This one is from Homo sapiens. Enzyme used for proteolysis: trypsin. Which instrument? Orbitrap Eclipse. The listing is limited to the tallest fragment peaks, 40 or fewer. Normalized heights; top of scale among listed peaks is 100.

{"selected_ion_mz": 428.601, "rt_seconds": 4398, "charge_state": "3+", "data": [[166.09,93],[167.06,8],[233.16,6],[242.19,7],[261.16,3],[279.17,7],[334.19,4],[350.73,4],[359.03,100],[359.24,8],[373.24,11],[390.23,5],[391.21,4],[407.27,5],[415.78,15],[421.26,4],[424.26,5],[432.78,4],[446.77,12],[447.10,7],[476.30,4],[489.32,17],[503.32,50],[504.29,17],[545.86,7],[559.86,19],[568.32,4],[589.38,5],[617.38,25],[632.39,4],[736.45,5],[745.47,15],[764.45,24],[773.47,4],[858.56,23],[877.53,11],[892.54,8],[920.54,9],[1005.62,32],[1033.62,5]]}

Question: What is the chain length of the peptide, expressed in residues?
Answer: Peptide length = 11 residues.

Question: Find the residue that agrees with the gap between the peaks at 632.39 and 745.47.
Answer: That is a gap of 113.08, so it matches leucine or isoleucine (L/I) (residue mass 113.08).

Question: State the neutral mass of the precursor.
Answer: First m/z − 1.00728, then × 3: 1282.781 Da.

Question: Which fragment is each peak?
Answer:
166.09  y1
242.19  b2
261.16  y2-H2O
279.17  y2
334.19  int(PVH)
373.24  b7²⁺
391.21  int(PVHG)
421.26  int(HGLI)
503.32  b9²⁺
504.29  int(PVHGL)
559.86  b10²⁺
617.38  int(PVHGLI)
632.39  b6
745.47  b7
858.56  b8
1005.62  b9

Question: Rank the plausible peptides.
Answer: LKPVHGLIFLF - 99%

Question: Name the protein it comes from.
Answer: Ubiquitin carboxyl-terminal hydrolase isozyme L5 (UCHL5, Q9Y5K5), residues 46 to 56.

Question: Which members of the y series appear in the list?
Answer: y1 and y2.

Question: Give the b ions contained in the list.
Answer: b2, b6, b7, b8, b9 and b10.